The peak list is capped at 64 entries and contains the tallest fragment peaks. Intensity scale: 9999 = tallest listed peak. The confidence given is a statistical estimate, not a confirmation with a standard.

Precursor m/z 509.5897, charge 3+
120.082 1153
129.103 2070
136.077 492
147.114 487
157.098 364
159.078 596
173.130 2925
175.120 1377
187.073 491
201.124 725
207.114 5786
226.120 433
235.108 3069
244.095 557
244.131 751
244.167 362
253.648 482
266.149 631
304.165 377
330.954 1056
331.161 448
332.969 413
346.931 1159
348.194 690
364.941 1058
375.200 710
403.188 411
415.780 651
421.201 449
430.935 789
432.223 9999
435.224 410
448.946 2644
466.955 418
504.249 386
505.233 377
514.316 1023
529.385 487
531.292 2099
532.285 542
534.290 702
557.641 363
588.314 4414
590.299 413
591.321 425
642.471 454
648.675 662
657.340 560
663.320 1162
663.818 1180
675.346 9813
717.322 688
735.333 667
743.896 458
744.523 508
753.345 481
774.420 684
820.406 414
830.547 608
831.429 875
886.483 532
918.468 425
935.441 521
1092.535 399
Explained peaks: 175.12 is y1+, 304.17 is y2+, 375.20 is y3+, 432.22 is y4+, 531.29 is y5+, 266.15 is y5++, 588.31 is y6+, 675.35 is y7+, 774.42 is y8+, 831.43 is y9+, 918.47 is y10+, 1092.54 is y12+, 235.11 is b2+, 348.19 is b3+, 435.22 is b4+, 753.35 is b8+, 657.34 is y7-H2O+, 504.25 is b5-H2O+, 735.33 is b8-H2O+, 207.11 is a2+, 129.10 is internal GV-CO, 157.10 is internal GV, 173.13 is internal IS-CO, 201.12 is internal IS, 226.12 is internal SGV-H2O, 244.13 is internal SGV, 331.16 is internal SSGV, 120.08 is immonium F
Proposed peptide: SFISSSSGVSGVGAER (confidence 0.99)
Molecular formula: C63H103N19O25
Error: +6.6 ppm
Explained intensity: 69%
Species: Homo sapiens

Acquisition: The biological source of the sample is Homo sapiens. Peptide fragmentation: HCD.